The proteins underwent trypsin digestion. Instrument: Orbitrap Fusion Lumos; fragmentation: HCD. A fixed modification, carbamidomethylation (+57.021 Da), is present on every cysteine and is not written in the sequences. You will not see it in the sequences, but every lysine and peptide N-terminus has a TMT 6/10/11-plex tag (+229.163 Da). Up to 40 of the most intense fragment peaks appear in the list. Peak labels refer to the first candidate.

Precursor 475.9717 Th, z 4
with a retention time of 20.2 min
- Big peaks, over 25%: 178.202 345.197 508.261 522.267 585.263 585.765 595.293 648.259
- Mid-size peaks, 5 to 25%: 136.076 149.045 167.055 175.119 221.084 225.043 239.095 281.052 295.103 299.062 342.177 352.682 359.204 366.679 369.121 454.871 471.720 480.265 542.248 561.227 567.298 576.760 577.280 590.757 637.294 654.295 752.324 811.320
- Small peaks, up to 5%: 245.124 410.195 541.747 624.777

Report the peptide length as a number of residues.
14 residues long.

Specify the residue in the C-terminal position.
Residue: arginine (R).

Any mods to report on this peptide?
Modifications to report: none.

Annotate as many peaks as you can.
| m/z | ion |
|---|---|
| 175.119 | y(1) |
| 359.204 | y(3) |
| 522.267 | y(4) |
| 637.294 | y(5) |
| 752.324 | y(6) |
| 541.747 | y(9)++ |
| 585.263 | y(10)++ |
| 345.197 | b(1) |
| 508.261 | b(2) |
| 595.293 | b(3) |
| 366.679 | b(4)++ |
| 410.195 | b(5)++ |
| 245.124 | y(2)-NH3 |
| 342.177 | y(3)-NH3 |
| 577.280 | b(3)-H2O |
| 480.265 | a(2) |
| 567.298 | a(3) |
| 136.076 | imm(Y) |

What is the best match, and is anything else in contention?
{"DYSHSSSRDDYPSR": "confident, 99%"}

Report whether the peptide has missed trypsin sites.
1 missed, following R8.

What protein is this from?
RNA binding motif protein, X-linked-like-1 (Rbmxl1, Q91VM5), residues 242 to 255 (not unique: other genes encoding it, 1).

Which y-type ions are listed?
y1, y3, y4, y5, y6, y9 and y10.

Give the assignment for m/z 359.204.
m/z 359.204: y(3), the last 3 residues (PSR), charge 1+.